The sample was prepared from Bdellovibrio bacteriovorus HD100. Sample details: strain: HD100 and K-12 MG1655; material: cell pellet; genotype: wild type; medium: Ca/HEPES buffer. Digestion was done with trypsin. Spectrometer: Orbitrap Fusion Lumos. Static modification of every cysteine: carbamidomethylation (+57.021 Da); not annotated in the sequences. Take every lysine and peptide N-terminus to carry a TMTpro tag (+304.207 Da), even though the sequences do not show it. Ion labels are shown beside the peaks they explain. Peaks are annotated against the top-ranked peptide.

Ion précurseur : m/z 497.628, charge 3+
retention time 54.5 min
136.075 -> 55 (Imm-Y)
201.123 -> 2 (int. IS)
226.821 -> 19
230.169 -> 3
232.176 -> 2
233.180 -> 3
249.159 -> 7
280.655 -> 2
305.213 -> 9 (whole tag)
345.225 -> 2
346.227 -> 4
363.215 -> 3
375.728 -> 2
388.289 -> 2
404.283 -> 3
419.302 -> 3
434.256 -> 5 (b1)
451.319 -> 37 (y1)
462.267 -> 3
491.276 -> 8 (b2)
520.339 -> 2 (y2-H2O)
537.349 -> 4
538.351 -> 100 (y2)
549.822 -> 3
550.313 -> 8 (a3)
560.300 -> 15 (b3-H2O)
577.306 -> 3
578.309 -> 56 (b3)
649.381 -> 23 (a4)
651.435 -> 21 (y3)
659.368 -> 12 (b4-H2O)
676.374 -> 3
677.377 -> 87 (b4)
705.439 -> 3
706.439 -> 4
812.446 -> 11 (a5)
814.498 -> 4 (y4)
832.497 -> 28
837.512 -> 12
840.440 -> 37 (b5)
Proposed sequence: EGSVYISK
Reliability: 99%
Next best: -
PTMs: only the fixed ones
Formula: C55[13C]14H113N11[15N]4O20
Monoisotopic mass: 1489.8637 Da
Explained intensity: 81%
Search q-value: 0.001
Order not fixed by the main ion series: none